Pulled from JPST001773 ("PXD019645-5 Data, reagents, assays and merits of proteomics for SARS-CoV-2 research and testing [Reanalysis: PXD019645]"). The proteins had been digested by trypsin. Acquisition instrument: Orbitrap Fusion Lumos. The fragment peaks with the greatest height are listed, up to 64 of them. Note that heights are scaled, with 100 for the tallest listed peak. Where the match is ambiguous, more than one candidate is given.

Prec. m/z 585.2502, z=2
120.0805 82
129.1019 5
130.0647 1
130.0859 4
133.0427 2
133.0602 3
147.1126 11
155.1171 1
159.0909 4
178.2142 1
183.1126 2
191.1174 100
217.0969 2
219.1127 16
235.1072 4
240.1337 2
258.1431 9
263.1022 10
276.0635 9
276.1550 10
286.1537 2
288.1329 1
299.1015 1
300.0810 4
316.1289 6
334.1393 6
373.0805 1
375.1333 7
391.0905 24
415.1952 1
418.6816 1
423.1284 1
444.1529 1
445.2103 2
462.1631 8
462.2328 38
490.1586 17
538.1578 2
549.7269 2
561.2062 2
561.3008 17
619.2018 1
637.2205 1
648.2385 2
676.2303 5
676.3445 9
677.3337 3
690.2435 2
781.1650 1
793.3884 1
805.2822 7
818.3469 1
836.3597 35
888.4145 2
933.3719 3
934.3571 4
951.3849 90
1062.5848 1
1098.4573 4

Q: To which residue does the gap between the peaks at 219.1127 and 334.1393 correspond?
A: They sit 115.0266 apart, and that matches aspartate (D) (residue mass 115.0269).

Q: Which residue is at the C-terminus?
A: K = lysine.

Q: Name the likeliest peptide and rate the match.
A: AFDC[Carbamidomethyl]DVWEK
Conf.: 99%

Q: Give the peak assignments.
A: imm. F = 120.0805 | y1-H2O = 129.1019 | y1-NH3 = 130.0859 | imm. C(cam) = 133.0427 | y1 = 147.1126 | imm. W = 159.0909 | a2 = 191.1174 | b2 = 219.1127 | int(FD-CO) = 235.1072 | y2-H2O = 258.1431 | int(FD) = 263.1022 | int(DC[Carbamidomethyl]) = 276.0635 | y2 = 276.1550 | int(VW) = 286.1537 | b3-H2O = 316.1289 | b3 = 334.1393 | int(C[Carbamidomethyl]DV) = 375.1333 | int(DC[Carbamidomethyl]D) = 391.0905 | int(VWE) = 415.1952 | y6 2+ = 418.6816 | y3-NH3 = 445.2103 | y3 = 462.2328 | int(DC[Carbamidomethyl]DV) = 490.1586 | int(FDC[Carbamidomethyl]D) = 538.1578 | y8 2+ = 549.7269 | y4 = 561.3008 | y6-H2O = 818.3469 | y6 = 836.3597 | y7-H2O = 933.3719 | y7-NH3 = 934.3571 | y7 = 951.3849 | y8 = 1098.4573

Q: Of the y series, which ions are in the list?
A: y1, y2, y3, y4, y6, y7 and y8.

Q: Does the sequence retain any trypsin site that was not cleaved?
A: No missed cleavages.

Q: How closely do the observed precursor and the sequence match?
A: Calculated m/z 585.2502 implies an error of -0.1 ppm.